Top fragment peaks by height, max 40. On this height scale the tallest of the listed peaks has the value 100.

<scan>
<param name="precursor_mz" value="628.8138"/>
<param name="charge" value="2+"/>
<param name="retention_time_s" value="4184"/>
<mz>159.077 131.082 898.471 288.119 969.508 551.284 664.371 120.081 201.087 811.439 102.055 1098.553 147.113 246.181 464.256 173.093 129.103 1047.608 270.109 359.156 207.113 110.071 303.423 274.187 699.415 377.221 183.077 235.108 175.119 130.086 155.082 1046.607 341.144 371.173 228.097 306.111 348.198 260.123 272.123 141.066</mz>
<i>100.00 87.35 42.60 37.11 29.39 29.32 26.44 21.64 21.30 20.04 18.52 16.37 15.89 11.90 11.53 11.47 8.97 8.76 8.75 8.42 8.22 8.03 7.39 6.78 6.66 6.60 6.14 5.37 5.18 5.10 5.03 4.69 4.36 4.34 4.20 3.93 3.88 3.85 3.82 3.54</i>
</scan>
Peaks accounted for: y1 +K (147.113) | y2 +V (246.181) | y3 +M (377.221) | y4 +S (464.256) | y5 +S (551.284) | y6 +L (664.371) | y7 +F (811.439) | y8 +S (898.471) | y9 +A (969.508) | y10 +E (1098.553) | b2 +SA (159.077) | b3 +E (288.119) | b4 +A (359.156) | y1-18 (129.103) | y1-17 (130.086) | b2-18 (141.066) | b3-18 (270.109) | b4-18 (341.144) | a2 (131.082) | a3 (260.123) | internal-AE-28 (173.093) | internal-AE-18 (183.077) | internal-AE (201.087) | internal-SF-28 (207.113) | internal-SF (235.108) | internal-AEA (272.123) | internal-SSM (306.111) | immonium E (102.055) | immonium F (120.081)
Top hit: SAEASFLSSMVK [confident]
Modifications: none; Formula: C54H89N13O19S; Theoretical neutral mass: 1255.6118 Da; Precursor mass error: +1.0 ppm; Matched intensity: 90%; Bonds covered: 10 of 11; Precursor neutral mass: 1255.613 Da; Residues the ladder does not order: S1-A2

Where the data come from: The study's record names Homo sapiens and Mus musculus. Proteolysis was carried out with trypsin. Fragmentation was carried out by HCD.